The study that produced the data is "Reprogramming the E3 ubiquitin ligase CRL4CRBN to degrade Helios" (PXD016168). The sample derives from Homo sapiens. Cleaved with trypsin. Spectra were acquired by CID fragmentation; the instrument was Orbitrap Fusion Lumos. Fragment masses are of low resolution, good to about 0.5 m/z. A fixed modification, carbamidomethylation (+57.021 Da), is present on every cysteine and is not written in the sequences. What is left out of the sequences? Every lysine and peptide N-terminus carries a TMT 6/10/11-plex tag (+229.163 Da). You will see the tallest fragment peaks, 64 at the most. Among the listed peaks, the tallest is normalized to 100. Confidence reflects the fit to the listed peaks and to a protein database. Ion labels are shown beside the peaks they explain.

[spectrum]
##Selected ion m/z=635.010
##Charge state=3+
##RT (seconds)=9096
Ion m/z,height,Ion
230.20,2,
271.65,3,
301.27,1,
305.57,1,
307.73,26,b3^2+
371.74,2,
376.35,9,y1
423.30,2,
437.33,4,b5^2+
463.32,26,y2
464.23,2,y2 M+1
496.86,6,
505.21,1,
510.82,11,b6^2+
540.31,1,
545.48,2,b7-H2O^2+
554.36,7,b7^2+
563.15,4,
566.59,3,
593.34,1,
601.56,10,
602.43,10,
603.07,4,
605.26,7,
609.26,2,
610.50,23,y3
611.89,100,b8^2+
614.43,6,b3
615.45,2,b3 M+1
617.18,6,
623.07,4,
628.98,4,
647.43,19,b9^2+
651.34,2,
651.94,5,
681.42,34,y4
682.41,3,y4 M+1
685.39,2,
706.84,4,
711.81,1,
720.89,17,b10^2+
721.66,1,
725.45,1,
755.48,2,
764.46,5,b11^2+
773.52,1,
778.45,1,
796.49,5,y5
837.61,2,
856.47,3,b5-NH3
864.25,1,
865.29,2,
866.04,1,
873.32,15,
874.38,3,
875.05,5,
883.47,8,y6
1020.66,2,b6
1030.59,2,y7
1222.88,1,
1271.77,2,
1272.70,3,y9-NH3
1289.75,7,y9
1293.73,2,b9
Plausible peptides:
* RLDQMFSDAFSK (confident, 99%)
PTMs: only the fixed ones
Formula: C79[13C]8H137N19[15N]2O24S
Calculated mass: 1902.0075 Da
Explained intensity: 72%
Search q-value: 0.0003
Species: Homo sapiens
Residues the ladder does not order: R1-D3, Q4-M5